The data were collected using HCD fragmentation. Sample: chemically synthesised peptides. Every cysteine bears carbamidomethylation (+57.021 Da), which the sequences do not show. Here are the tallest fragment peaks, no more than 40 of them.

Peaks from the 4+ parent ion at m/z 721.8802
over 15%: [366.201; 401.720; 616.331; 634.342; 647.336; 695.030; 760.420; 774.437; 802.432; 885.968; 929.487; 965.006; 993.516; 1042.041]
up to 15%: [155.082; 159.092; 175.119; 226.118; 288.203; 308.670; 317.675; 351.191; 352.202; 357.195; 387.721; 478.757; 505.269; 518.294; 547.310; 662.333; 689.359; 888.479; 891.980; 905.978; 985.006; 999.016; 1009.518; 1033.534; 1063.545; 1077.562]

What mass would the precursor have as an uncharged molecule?
Evaluating 4 × (m/z − 1.00728) gives 2883.492 Da.

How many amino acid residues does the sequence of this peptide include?
A total of 26 residues.

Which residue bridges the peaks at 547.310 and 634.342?
Between the peaks lies a gap of 87.032, matching serine (S), for which the residue mass is 87.032.

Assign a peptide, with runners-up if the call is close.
{"GHRPVSPAPGASGLRPCLWQLETELR": "99%"}

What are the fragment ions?
155.082 is internal-PG, 159.092 is immonium W, 175.119 is y1, 226.118 is internal-APG, 288.203 is y2, 308.670 is b6-H2O++, 317.675 is b6++, 351.191 is b3, 357.195 is b7-H2O++, 366.201 is b7++, 401.720 is b8++, 478.757 is b10++, 505.269 is b11-H2O++, 518.294 is y4, 547.310 is b5, 616.331 is b6-H2O, 634.342 is b6, 647.336 is y5, 695.030 is y18+++, 760.420 is y6, 774.437 is a8, 802.432 is b8, 885.968 is y14++, 888.479 is y7, 905.978 is b18++, 929.487 is y15++, 965.006 is y16++, 985.006 is y17-NH3++, 993.516 is y17++, 999.016 is b19++, 1033.534 is y18-NH3++, 1042.041 is y18++, 1077.562 is y19++

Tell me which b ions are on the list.
b3, b5, b6, b7, b8, b10, b18 and b19.

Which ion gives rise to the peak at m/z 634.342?
The peak at m/z 634.342 is b6: the first 6 residues (GHRPVS), charge 1+.

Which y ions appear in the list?
y1, y2, y4, y5, y6, y7, y14, y15, y16, y17, y18 and y19.

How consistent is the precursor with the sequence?
Taking 721.8804 as the calculated m/z, the error equals -0.3 ppm.